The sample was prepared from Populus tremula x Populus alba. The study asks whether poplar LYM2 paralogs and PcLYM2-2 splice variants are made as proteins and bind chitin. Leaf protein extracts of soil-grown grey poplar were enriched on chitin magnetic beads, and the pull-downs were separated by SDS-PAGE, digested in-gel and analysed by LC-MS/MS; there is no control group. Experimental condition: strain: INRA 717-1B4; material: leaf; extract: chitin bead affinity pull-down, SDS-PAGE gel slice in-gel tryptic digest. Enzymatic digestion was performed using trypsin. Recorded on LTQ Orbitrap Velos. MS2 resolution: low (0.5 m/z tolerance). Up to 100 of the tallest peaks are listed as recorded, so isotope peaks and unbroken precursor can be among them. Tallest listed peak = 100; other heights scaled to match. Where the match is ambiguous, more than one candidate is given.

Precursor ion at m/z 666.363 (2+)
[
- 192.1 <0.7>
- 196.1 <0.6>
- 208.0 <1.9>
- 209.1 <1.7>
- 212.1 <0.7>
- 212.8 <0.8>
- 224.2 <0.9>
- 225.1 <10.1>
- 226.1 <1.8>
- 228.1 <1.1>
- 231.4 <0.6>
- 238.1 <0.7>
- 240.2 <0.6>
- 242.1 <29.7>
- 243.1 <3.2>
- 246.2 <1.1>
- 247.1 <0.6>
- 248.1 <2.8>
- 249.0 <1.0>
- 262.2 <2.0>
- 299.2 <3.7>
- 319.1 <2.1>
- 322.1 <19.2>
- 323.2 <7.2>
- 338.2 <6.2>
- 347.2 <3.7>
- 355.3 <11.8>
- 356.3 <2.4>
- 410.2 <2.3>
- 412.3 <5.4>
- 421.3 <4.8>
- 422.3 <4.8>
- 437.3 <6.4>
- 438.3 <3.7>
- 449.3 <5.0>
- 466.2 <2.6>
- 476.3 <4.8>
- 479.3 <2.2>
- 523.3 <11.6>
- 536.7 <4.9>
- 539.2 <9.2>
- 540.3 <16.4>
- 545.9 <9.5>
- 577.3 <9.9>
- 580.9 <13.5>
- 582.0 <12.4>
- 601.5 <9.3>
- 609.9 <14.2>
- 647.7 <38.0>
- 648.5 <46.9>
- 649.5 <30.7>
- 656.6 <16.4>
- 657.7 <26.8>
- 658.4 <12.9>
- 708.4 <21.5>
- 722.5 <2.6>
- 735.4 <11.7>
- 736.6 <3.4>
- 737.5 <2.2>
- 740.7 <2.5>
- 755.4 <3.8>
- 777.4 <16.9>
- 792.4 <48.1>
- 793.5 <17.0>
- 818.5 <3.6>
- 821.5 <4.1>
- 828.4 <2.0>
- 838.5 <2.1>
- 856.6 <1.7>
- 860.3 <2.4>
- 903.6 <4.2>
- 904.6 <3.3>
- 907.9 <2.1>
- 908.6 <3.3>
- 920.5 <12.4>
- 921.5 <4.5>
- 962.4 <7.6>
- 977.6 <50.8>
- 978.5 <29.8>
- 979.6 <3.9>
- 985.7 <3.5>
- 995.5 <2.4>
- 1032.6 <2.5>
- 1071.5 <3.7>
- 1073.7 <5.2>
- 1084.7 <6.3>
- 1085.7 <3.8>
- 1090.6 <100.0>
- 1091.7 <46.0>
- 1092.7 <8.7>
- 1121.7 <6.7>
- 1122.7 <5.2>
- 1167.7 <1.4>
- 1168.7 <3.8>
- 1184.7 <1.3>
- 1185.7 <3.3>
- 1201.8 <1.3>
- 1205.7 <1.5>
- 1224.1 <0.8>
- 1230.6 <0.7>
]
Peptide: IQLGQGSATEVTK (confident)
Theoretical neutral mass: 1330.7092 Da; Backbone bonds with an ion: 12 of 12; Residues the ladder does not order: none
Explained peaks:
1090.6,y11
977.6,y10
792.4,y8
648.5,y6
1091.7,y11 13C
978.5,y10 13C
242.1,b2
657.7,parent-H2O^2+
793.5,y8 13C
540.3,b5
609.9,y12^2+
920.5,y9
355.3,b3
735.4,y7
523.3,b5-NH3
225.1,b2-NH3
577.3,y5
545.9,y11^2+
1084.7,b11
338.2,b3-NH3
412.3,b4
1073.7,y11-NH3
476.3,y4
921.5,y9 13C
1085.7,b11 13C
755.4,b8
347.2,y3
985.7,b10
736.6,y7 13C
1185.7,b12
248.1,y2
356.3,b3 13C
838.5,b9-H2O
1167.7,b12-H2O